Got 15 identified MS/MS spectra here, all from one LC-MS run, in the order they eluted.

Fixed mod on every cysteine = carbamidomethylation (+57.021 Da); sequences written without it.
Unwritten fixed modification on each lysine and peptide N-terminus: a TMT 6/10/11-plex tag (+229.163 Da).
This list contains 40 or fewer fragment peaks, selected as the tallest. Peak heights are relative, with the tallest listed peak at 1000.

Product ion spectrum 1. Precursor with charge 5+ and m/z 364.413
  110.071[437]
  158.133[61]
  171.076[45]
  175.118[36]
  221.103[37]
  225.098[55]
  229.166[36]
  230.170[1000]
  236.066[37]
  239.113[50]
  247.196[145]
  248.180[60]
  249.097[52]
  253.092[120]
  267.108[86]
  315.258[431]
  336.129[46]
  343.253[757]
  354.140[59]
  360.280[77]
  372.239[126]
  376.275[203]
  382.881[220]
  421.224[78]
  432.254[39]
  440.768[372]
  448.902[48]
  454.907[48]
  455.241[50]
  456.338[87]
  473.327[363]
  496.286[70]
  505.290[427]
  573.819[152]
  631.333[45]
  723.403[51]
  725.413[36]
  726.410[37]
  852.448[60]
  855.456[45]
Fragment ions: y1 = 376.275 | y2 = 473.327 | y4 2+ = 372.239 | y5 2+ = 440.768 | y6 2+ = 505.290 | y7 2+ = 573.819 | y7 3+ = 382.881 | y8 2+ = 631.333 | y8 3+ = 421.224 | y9 3+ = 454.907 | b1 = 343.253 | b2 = 456.338 | y5-NH3 2+ = 432.254 | y6-H2O 2+ = 496.286 | a1 = 315.258 | int. DH-CO = 225.098 | int. HE-CO = 239.113 | int. HE-H2O = 249.097 | int. DH = 253.092 | int. HE = 267.108 | int. TDH-H2O = 336.129 | int. TDH = 354.140 | imm(H) = 110.071 | tag ion = 230.170 | y9 3+ isotope = 455.241
What it could be:
#1 IITDHEHNRPK	very high, 99%
Modifications: only the fixed ones
Monoisotopic mass: 1817.0314 Da
Share of listed intensity explained: 87%
Protein match: Translation initiation factor 4B-like protein (CTHT_0026950, G0S6U9)

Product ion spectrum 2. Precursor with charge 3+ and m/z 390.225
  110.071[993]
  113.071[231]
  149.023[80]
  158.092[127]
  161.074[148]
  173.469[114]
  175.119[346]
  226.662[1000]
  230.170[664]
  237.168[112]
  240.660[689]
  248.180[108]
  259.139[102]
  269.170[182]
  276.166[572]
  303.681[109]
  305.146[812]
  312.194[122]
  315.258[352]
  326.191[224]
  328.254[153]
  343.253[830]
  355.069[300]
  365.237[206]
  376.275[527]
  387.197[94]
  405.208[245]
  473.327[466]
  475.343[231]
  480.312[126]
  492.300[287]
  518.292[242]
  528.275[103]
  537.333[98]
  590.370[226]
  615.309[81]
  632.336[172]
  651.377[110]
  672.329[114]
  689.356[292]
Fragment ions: y1 = 175.119 | y2 = 276.166 | y3 = 405.208 | y4 = 518.292 | y5 = 632.336 | y6 = 689.356 | b1 = 343.253 | b2 = 480.312 | b2 2+ = 240.660 | b3 = 537.333 | b3 2+ = 269.170 | b4 = 651.377 | b4 2+ = 326.191 | y1-NH3 = 158.092 | y2-NH3 = 259.139 | y3-H2O = 387.197 | y5-NH3 = 615.309 | y6-NH3 = 672.329 | a1 = 315.258 | imm(H) = 110.071 | tag ion = 230.170
What it could be:
#1 LHGNLETR	very high, 99%
Modifications: only the fixed ones
Monoisotopic mass: 1167.6563 Da
Share of listed intensity explained: 56%
Protein match: Putative exocyst complex component sec3 protein (CTHT_0043330, G0S8T7)

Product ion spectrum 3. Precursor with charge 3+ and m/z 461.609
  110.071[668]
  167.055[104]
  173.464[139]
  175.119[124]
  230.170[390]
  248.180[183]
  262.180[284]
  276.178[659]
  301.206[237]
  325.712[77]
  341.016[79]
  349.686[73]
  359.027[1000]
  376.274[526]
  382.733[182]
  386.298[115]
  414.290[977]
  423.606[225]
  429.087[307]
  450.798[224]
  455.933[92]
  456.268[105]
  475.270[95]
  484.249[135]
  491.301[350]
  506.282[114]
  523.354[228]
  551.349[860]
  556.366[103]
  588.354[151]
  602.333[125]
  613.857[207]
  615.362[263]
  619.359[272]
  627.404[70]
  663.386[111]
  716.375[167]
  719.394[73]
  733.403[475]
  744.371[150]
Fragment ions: y1 = 376.274 | y2 = 491.301 | y3 = 619.359 | y4 = 733.403 | b1 = 301.206 | b2 = 414.290 | b3 = 551.349 | b3 2+ = 276.178 | b4 2+ = 325.712 | b5 2+ = 382.733 | y3-NH3 = 602.333 | y4-NH3 = 716.375 | a2 = 386.298 | a3 = 523.354 | prec-NH3 3+ = 455.933 | imm(H) = 110.071 | tag ion = 230.170 | prec-NH3 3+ isotope = 456.268
What it could be:
#1 ALHVNQDK	very high, 99%
Modifications: only the fixed ones
Monoisotopic mass: 1381.8083 Da
Share of listed intensity explained: 61%
Protein match: Putative pre-mRNA splicing factor (CTHT_0071250, G0SFL3)

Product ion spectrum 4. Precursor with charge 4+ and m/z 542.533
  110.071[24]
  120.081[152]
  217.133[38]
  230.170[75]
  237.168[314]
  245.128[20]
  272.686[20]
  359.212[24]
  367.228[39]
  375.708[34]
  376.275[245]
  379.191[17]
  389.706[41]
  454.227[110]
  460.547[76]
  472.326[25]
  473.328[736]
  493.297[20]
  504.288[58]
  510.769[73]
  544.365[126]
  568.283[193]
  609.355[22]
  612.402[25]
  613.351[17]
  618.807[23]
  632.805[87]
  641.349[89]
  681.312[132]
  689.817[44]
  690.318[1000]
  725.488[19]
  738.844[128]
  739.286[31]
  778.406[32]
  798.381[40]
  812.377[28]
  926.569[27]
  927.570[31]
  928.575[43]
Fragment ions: y1 = 376.275 | y2 = 473.328 | y2 2+ = 237.168 | y3 = 544.365 | y3 2+ = 272.686 | b1 = 367.228 | b2 = 504.288 | b3 = 641.349 | b4 = 778.406 | b4 2+ = 389.706 | b5 2+ = 454.227 | b6 2+ = 510.769 | b7 2+ = 568.283 | b7 3+ = 379.191 | b8 2+ = 632.805 | b9 2+ = 690.318 | b9 3+ = 460.547 | b10 2+ = 738.844 | b11 2+ = 812.377 | b9-H2O 2+ = 681.312 | a3 = 613.351 | int. PF-CO = 217.133 | int. PF = 245.128 | imm(H) = 110.071 | imm(F) = 120.081 | tag ion = 230.170
What it could be:
#1 HHHHELDEDPFAPK	very high, 99%
Modifications: only the fixed ones
Monoisotopic mass: 2166.1012 Da
Share of listed intensity explained: 90%
Protein match: Endoplasmic reticulum-Golgi intermediate compartment protein (CTHT_0063020, G0SEA1)

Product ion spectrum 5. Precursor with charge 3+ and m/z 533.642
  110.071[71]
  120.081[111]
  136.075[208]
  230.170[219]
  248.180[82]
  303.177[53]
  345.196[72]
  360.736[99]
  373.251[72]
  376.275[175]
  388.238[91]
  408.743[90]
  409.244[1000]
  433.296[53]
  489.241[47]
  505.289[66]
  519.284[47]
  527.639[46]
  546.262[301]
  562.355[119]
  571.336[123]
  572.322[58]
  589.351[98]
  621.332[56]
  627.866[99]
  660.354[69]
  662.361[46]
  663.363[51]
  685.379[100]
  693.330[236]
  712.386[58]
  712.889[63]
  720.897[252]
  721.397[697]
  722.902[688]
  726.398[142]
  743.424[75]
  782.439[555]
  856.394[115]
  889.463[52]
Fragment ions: y1 = 376.275 | y2 = 562.355 | y4 = 782.439 | y6 2+ = 627.866 | b1 = 345.196 | b3 2+ = 409.244 | b5 2+ = 519.284 | prec-H2O 3+ = 527.639 | imm(Y) = 136.075 | tag ion = 230.170
What it could be:
#1 DKDGYWK	high, 95%
Modifications: only the fixed ones
Monoisotopic mass: 1597.9073 Da
Share of listed intensity explained: 38%
Protein match: ADP/ATP translocase (CTHT_0015330, G0S1Y8)

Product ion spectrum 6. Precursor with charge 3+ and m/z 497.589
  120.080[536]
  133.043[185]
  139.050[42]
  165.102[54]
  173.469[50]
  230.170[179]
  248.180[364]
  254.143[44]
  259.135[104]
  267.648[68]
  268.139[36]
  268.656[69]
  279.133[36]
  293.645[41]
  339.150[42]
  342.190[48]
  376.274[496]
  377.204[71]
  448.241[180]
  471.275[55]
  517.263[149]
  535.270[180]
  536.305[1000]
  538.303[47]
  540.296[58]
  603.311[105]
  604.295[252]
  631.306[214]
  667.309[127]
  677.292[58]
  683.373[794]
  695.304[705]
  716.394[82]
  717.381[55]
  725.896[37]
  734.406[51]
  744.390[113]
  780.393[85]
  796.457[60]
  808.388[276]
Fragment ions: y1 = 376.274 | y2 = 536.305 | y2 2+ = 268.656 | y3 = 683.373 | y3 2+ = 342.190 | y4 = 796.457 | b1 = 377.204 | b2 = 448.241 | b3 = 535.270 | b4 = 695.304 | b5 = 808.388 | b3-CH4SO = 471.275 | b3-H2O = 517.263 | b4-CH4SO = 631.306 | b4-H2O = 677.292 | b5-CH4SO = 744.390 | a4 = 667.309 | a5 = 780.393 | imm(F) = 120.080 | imm(C(cam)) = 133.043 | tag ion = 230.170
What it could be:
#1 M(+15.99)ASCIFCK	very high, 99%
Modifications: oxidation on M1
Monoisotopic mass: 1489.7497 Da
Share of listed intensity explained: 78%
Protein match: Adenosine 5'-monophosphoramidase HNT1 (CTHT_0017560, G0S2K6)

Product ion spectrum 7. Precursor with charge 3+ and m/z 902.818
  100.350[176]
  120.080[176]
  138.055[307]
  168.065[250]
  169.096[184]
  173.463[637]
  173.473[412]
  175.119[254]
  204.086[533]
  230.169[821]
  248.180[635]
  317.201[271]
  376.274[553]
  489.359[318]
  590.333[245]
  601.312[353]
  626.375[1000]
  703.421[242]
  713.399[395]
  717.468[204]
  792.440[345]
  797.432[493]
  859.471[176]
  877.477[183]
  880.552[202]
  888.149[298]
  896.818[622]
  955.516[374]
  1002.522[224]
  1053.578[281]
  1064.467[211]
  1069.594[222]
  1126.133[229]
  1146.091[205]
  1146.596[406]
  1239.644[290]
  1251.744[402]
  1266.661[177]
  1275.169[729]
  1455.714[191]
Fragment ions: y1 = 175.119 | y5 = 601.312 | y7 = 797.432 | y9 = 1251.744 | y9 2+ = 626.375 | y17 2+ = 1002.522 | y20 2+ = 1146.091 | b1 = 317.201 | b4 = 590.333 | b5 = 703.421 | b7 = 877.477 | b11 = 1239.644 | b13 = 1455.714 | b15 2+ = 955.516 | b17 2+ = 1053.578 | b21 2+ = 1266.661 | b7-H2O = 859.471 | prec-H2O 3+ = 896.818 | imm(F) = 120.080 | tag ion = 230.169 | y20 2+ isotope = 1146.596
What it could be:
#1 SVSSISSFGSASEPKPVPMTPR	high, 90%
Modifications: only the fixed ones
Monoisotopic mass: 2705.4464 Da
Share of listed intensity explained: 52%
Protein match: Uncharacterized protein (CTHT_0026060, G0S6A5)

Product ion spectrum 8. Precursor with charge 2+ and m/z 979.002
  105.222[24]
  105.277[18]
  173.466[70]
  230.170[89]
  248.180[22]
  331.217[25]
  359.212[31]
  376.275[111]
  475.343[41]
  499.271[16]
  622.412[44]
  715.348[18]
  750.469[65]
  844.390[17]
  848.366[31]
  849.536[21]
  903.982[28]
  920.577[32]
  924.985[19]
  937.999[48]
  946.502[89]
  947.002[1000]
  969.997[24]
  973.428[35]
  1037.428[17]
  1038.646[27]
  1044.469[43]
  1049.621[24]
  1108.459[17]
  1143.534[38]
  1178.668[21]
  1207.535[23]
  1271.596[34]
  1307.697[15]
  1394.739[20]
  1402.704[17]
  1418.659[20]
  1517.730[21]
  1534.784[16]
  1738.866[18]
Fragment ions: y1 = 376.275 | y2 = 475.343 | y3 = 622.412 | y4 = 750.469 | y5 = 849.536 | y6 = 920.577 | y7 = 1049.621 | y8 = 1178.668 | y9 = 1307.697 | y10 = 1394.739 | b1 = 359.212 | b7 = 1037.428 | b8 = 1108.459 | b9 = 1207.535 | y12-CH4SO = 1534.784 | b3-CH4SO = 499.271 | b5-CH4SO = 715.348 | b6-CH4SO = 844.390 | b7-CH4SO = 973.428 | b8-CH4SO = 1044.469 | b9-CH4SO = 1143.534 | b10-CH4SO = 1271.596 | b11-CH4SO = 1418.659 | b12-CH4SO = 1517.730 | a1 = 331.217 | prec-CH4SO 2+ = 947.002 | prec-H2O 2+ = 969.997 | tag ion = 230.170
What it could be:
#1 EGM(+15.99)SEEEAVQFVK	very high, 99%
Modifications: oxidation on M3
Monoisotopic mass: 1955.9916 Da
Share of listed intensity explained: 82%
Protein match: Proteasome subunit beta (CTHT_0000100, G0RXR3)

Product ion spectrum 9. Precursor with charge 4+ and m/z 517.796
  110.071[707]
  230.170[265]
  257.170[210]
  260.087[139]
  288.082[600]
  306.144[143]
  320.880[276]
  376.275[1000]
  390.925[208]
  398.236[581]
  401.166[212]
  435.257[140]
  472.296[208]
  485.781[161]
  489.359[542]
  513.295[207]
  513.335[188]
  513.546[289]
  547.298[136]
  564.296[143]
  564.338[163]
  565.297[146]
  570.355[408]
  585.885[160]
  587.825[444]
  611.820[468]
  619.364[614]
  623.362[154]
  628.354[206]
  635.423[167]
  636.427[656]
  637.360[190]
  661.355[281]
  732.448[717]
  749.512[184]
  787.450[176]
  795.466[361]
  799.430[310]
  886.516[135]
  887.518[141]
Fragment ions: y1 = 376.275 | y2 = 513.335 | y2 2+ = 257.170 | y3 = 570.355 | y5 = 795.466 | y5 2+ = 398.236 | b2 = 472.296 | b3 = 619.364 | b4 = 732.448 | b5 2+ = 435.257 | b6 2+ = 485.781 | b8 2+ = 587.825 | b9 2+ = 637.360 | b9-H2O 2+ = 628.354 | prec-H2O 4+ = 513.295 | prec-NH3 4+ = 513.546 | int. TFG = 306.144 | imm(H) = 110.071 | tag ion = 230.170
What it could be:
#1 ELFLHTFGVPQGHK	very high, 99%
Modifications: only the fixed ones
Monoisotopic mass: 2067.1671 Da
Share of listed intensity explained: 57%
Protein match: Brix domain-containing protein (CTHT_0004820, G0RXZ3)

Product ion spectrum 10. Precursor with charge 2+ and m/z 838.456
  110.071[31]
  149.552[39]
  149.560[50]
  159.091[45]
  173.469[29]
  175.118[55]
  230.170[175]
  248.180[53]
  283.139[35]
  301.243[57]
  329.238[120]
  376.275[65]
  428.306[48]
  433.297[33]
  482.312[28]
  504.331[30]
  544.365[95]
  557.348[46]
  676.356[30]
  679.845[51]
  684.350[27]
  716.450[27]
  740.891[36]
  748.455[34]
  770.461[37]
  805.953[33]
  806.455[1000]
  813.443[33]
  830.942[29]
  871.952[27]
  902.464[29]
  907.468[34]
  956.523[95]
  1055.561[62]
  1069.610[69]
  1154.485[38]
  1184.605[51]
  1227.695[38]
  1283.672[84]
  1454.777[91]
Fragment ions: y1 = 175.118 | b1 = 329.238 | b2 = 428.306 | b3 = 557.348 | b6 = 770.461 | b8 = 956.523 | b9 = 1069.610 | y10-CH4SO = 1055.561 | y11-CH4SO = 1184.605 | y12-CH4SO = 1283.672 | a1 = 301.243 | prec-CH4SO 2+ = 806.455 | imm(W) = 159.091 | tag ion = 230.170
What it could be:
#1 VVEGGVGEIWM(+15.99)VR	very high, 99%
Modifications: oxidation on M11
Monoisotopic mass: 1674.8966 Da
Share of listed intensity explained: 65%
Protein match: N-acetyltransferase domain-containing protein (CTHT_0046660, G0S9P8)

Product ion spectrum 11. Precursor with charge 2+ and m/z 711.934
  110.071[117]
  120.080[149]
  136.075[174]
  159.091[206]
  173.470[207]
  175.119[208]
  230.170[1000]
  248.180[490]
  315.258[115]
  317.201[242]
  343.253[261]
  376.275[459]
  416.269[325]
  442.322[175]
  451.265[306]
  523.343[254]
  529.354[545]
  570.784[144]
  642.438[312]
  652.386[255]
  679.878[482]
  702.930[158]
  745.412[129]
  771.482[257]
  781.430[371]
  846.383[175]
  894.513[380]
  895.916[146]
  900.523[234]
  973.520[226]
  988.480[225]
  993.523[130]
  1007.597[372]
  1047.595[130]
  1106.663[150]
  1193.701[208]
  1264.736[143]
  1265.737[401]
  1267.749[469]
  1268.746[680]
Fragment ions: y1 = 376.275 | y2 = 523.343 | y3 = 652.386 | y4 = 781.430 | y5 = 894.513 | y6 = 1007.597 | y7 = 1106.663 | b1 = 317.201 | b2 = 416.269 | b3 = 529.354 | b4 = 642.438 | b5 = 771.482 | b6 = 900.523 | b7 = 1047.595 | prec-H2O 2+ = 702.930 | imm(F) = 120.080 | tag ion = 230.170
What it could be:
#1 SVLLEEFK	very high, 99%
Modifications: only the fixed ones
Monoisotopic mass: 1421.8536 Da
Share of listed intensity explained: 49%
Protein match: Pumilio homology domain family member 3 (CTHT_0023280, G0S4R7)

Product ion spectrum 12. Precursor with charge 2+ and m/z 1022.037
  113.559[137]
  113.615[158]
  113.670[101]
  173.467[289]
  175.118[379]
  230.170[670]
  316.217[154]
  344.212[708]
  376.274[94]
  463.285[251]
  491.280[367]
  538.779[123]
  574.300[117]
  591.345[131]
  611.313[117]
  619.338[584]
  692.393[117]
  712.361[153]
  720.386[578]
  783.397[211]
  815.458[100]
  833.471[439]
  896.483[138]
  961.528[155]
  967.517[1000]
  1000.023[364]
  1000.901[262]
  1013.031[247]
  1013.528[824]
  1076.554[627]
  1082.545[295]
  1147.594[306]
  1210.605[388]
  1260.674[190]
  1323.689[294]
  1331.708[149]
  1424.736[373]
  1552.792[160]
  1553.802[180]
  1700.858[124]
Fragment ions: y1 = 175.118 | y5 = 611.313 | y6 = 712.361 | y7 = 783.397 | y8 = 896.483 | y9 = 967.517 | y10 = 1082.545 | y11 = 1210.605 | y12 = 1323.689 | y13 = 1424.736 | y14 = 1552.792 | b1 = 344.212 | b2 = 491.280 | b3 = 619.338 | b4 = 720.386 | b5 = 833.471 | b6 = 961.528 | b7 = 1076.554 | b8 = 1147.594 | b9 = 1260.674 | b10 = 1331.708 | b5-H2O = 815.458 | a1 = 316.217 | a2 = 463.285 | a3 = 591.345 | a4 = 692.393 | prec-H2O 2+ = 1013.031 | prec-NH3 2+ = 1013.528 | tag ion = 230.170 | y14 isotope = 1553.802
What it could be:
#1 NFQTIQDALATTYTAR	very high, 99%
Modifications: only the fixed ones
Monoisotopic mass: 2042.0636 Da
Share of listed intensity explained: 85%
Protein match: cysteine--tRNA ligase (CTHT_0064250, G0SEM2)

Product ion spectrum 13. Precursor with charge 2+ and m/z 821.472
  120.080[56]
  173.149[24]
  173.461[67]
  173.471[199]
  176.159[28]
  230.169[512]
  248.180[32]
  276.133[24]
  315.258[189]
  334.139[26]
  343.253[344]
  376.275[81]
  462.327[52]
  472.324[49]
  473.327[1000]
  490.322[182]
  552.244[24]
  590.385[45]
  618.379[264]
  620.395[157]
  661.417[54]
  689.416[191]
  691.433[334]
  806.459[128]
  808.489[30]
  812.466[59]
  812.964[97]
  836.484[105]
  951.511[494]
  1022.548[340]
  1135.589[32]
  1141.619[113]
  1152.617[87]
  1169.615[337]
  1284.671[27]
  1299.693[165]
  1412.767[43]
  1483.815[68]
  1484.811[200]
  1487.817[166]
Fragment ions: y1 = 376.275 | y2 = 473.327 | y3 = 620.395 | y4 = 691.433 | y5 = 806.459 | y8 = 1152.617 | y9 = 1299.693 | b1 = 343.253 | b2 = 490.322 | b3 = 618.379 | b4 = 689.416 | b5 = 836.484 | b6 = 951.511 | b7 = 1022.548 | b8 = 1169.615 | y8-NH3 = 1135.589 | a1 = 315.258 | a2 = 462.327 | a3 = 590.385 | a5 = 808.489 | a8 = 1141.619 | prec-H2O 2+ = 812.466 | prec-NH3 2+ = 812.964 | int. FQ = 276.133 | int. AFD = 334.139 | imm(F) = 120.080 | tag ion = 230.169
What it could be:
#1 IFQAFDAFPK	very high, 99%
Modifications: only the fixed ones
Monoisotopic mass: 1640.9332 Da
Share of listed intensity explained: 85%
Protein match: Endoplasmic reticulum-Golgi intermediate compartment protein (CTHT_0063020, G0SEA1)

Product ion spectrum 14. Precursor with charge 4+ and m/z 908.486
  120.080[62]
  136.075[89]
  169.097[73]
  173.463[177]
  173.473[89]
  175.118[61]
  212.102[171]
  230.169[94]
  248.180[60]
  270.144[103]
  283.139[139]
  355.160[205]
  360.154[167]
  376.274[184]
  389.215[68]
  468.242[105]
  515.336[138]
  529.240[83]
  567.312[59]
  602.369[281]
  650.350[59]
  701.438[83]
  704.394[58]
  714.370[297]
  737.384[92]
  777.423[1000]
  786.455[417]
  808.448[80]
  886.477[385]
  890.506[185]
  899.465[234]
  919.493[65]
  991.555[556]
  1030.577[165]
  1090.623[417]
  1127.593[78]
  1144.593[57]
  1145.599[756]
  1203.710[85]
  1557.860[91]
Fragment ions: y1 = 175.118 | y7 = 777.423 | y7 2+ = 389.215 | y8 = 890.506 | y9 = 991.555 | y10 = 1090.623 | y11 = 1203.710 | y14 = 1557.860 | b3 = 515.336 | b4 = 602.369 | b6 = 786.455 | b8 = 1030.577 | b9 = 1145.599 | b9-H2O = 1127.593 | int. PA = 169.097 | int. PN = 212.102 | int. PAT = 270.144 | int. PNA = 283.139 | int. PEQ = 355.160 | int. PFD = 360.154 | int. PEQI = 468.242 | int. PEQIV = 567.312 | imm(F) = 120.080 | imm(Y) = 136.075 | tag ion = 230.169
What it could be:
#1 TALSPSPFDPNAYTLPATPEQIVTIPSSIAFR	high, 90%
Modifications: only the fixed ones
Monoisotopic mass: 3629.9184 Da
Share of listed intensity explained: 74%
Protein match: NADPH:adrenodoxin oxidoreductase, mitochondrial (CTHT_0034180, G0S649)

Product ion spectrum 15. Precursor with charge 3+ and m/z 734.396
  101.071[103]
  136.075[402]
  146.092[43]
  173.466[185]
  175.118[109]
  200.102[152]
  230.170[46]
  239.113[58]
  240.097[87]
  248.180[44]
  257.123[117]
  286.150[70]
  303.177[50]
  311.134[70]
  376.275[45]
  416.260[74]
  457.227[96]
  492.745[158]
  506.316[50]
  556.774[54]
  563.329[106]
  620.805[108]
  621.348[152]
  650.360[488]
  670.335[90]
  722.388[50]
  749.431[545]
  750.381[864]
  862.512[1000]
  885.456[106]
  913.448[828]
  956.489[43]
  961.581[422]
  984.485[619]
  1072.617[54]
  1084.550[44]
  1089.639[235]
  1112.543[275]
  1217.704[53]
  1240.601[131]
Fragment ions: y1 = 175.118 | y2 = 303.177 | y3 = 416.260 | y4 = 563.329 | y5 = 650.360 | y6 = 749.431 | y7 = 862.512 | y8 = 961.581 | y9 = 1089.639 | y10 = 1217.704 | b2 = 506.316 | b3 = 621.348 | b4 = 750.381 | b5 = 913.448 | b6 = 984.485 | b7 = 1112.543 | b8 = 1240.601 | y2-NH3 = 286.150 | y9-NH3 = 1072.617 | a4 = 722.388 | a5 = 885.456 | a6 = 956.489 | a7 = 1084.550 | int. AQ = 200.102 | int. QQ = 257.123 | imm(Q) = 101.071 | imm(Y) = 136.075 | tag ion = 230.170
What it could be:
#1 YLDEYAQQVLVSFLQR	very high, 99%
Modifications: only the fixed ones
Monoisotopic mass: 2200.1731 Da
Share of listed intensity explained: 87%
Protein match: Uncharacterized protein (CTHT_0058820, G0SCY5)

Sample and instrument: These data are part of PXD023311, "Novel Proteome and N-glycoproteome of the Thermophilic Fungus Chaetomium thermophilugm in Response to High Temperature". Source species: Thermochaetoides thermophila. Experimental condition: strain: CGMCC 3.17990; material: mycelium; medium: CCM medium; time: 3 days growth; temperature: 30, 50 and 55 °C mixed in one TMT set; fraction: 4. Proteolysis: trypsin. The measurements used Q Exactive Plus as the mass spectrometer and HCD for fragmentation.